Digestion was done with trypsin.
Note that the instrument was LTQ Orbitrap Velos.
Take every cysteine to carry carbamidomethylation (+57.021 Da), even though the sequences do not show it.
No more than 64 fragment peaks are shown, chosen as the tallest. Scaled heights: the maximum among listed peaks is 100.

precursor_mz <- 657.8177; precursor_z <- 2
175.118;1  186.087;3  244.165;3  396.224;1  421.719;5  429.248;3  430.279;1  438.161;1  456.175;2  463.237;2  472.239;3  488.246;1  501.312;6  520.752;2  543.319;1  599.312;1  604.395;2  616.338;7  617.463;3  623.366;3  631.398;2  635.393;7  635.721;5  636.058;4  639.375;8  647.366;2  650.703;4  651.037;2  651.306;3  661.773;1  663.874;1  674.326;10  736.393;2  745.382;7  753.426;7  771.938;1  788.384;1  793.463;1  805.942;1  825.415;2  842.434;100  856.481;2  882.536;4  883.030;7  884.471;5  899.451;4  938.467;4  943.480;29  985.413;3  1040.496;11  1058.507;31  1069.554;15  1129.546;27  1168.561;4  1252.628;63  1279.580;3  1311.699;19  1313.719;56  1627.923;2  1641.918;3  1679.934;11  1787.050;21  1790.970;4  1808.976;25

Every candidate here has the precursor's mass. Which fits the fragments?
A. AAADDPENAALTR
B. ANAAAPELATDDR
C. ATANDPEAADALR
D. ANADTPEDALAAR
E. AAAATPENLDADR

D

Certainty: very high
Peak identities: 175.118 y(1), 430.279 y(4), 501.312 y(5), 616.338 y(6), 745.382 y(7), 842.434 y(8), 421.719 y(8)++, 943.480 y(9), 472.239 y(9)++, 1058.507 y(10), 1129.546 y(11), 186.087 b(2), 599.312 y(6)-NH3, 463.237 y(9)-H2O++, 1040.496 y(10)-H2O, 520.752 y(10)-H2O++, 456.175 b(5)-NH3